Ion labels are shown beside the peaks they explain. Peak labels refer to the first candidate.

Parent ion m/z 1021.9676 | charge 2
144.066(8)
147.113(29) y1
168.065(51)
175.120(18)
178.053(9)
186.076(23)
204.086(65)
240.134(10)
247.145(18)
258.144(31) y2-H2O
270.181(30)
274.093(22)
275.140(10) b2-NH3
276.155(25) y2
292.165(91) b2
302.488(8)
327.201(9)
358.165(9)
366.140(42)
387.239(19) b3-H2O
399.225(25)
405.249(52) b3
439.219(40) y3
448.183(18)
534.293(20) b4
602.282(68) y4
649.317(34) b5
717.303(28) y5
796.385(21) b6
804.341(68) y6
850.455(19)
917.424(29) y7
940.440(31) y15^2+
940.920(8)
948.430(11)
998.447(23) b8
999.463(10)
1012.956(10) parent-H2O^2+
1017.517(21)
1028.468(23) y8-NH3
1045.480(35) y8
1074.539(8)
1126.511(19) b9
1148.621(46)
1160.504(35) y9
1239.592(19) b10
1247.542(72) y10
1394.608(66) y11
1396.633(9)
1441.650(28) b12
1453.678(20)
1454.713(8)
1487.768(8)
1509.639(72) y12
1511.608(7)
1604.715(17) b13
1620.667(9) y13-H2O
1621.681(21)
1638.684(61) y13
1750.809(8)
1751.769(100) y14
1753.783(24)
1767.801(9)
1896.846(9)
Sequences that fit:
- YKLQ(+0.98)DFSDQLSDYYEK, probability 0.99
Modifications: deamidation on Q4; Molecular formula: C93H131N19O33; Precursor mass error: +2.4 ppm; Intensity explained: 66%; Bond coverage: 15 of 15; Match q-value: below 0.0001; Measured neutral mass: 2041.921 Da; Stretches of unproven order: none

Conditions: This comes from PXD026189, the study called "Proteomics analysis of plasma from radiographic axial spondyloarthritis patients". Taxonomy: Homo sapiens. Experimental condition: material: depleted plasma; treatment: adalimumab; clinical group: axial spondyloarthritis, non-responder. Proteins were digested with trypsin. Data acquired on Q Exactive HF.